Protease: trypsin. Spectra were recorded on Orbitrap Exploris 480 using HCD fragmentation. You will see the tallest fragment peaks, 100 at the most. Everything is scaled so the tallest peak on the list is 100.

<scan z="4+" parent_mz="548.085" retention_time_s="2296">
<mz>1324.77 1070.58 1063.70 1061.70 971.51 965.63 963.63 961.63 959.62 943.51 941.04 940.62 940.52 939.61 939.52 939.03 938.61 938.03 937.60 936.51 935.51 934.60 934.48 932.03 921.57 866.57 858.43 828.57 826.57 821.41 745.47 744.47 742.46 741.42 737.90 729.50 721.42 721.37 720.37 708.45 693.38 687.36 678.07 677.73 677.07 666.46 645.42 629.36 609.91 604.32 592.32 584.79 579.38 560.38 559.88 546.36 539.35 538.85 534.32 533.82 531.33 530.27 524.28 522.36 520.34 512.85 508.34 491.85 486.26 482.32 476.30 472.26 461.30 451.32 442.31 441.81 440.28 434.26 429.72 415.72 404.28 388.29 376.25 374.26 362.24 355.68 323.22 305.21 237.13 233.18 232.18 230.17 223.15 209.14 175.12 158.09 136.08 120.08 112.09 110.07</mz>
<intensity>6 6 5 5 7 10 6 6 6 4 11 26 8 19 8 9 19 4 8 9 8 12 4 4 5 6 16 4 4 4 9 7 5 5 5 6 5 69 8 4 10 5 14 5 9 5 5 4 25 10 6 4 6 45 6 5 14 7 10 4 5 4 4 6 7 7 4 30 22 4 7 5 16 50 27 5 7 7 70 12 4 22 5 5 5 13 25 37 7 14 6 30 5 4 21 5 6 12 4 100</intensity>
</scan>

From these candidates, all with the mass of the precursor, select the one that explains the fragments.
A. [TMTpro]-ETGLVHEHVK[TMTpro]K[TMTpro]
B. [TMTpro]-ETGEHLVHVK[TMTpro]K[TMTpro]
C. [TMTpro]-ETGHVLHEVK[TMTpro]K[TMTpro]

[TMTpro]-ETGEHLVHVK[TMTpro]K[TMTpro], choice B. Matched b and y ions: 8 for A, 15 for B and 6 for C.

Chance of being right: 99%
Assignments:
mz,ion
110.07,Imm-H
209.14,internal VH-CO
237.13,internal VH
305.21,cleaved tag
429.72,b_5++
434.26,b_1
442.31,y_2++
451.32,y_1
486.26,b_6++
491.85,y_3++
560.38,y_4++
592.32,b_3
604.32,b_8++
609.91,y_5++
666.46,y_6++
693.38,a_4
721.37,b_4
858.43,b_5
943.51,a_6
971.51,b_6
1070.58,b_7